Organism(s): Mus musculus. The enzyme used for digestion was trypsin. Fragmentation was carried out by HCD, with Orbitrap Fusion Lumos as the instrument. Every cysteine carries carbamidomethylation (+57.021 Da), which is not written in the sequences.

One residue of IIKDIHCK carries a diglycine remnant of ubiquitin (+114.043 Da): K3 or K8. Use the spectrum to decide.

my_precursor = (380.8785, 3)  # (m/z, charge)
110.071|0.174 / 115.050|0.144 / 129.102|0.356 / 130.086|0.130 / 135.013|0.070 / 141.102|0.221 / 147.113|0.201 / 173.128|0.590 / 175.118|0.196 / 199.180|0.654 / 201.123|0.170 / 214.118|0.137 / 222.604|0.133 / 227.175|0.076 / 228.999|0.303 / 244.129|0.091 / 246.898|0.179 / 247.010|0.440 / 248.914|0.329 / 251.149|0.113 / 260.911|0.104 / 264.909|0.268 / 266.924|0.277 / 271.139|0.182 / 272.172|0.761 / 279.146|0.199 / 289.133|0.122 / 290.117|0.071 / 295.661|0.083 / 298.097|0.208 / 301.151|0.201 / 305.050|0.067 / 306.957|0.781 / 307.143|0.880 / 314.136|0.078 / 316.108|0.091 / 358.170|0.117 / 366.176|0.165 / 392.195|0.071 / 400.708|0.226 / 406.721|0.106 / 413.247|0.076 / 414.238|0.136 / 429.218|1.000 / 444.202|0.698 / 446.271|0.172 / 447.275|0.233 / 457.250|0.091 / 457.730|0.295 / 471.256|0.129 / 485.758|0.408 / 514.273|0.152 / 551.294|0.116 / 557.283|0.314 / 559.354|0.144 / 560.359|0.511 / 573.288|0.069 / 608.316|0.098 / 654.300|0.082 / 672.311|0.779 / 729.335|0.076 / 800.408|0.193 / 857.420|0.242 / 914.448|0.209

site: K3 | peptide: IIK(+114.04)DIHCK. Localization to K3 is in line with y2 at 307.143, y3 at 444.202 and y5 at 672.311; localization to K8 is not.

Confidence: 0.99
Fragment annotation: 147.113 = y1, 307.143 = y2, 444.202 = y3, 222.604 = y3++, 557.283 = y4, 279.146 = y4++, 672.311 = y5, 914.448 = y6, 457.730 = y6++, 514.273 = y7++, 227.175 = b2, 129.102 = y1-H2O, 130.086 = y1-NH3, 289.133 = y2-H2O, 290.117 = y2-NH3, 654.300 = y5-H2O, 199.180 = a2, 366.176 = internal DIH, 471.256 = internal IK(+114.04)D, 608.316 = internal K(+114.04)DIH, 110.071 = imm H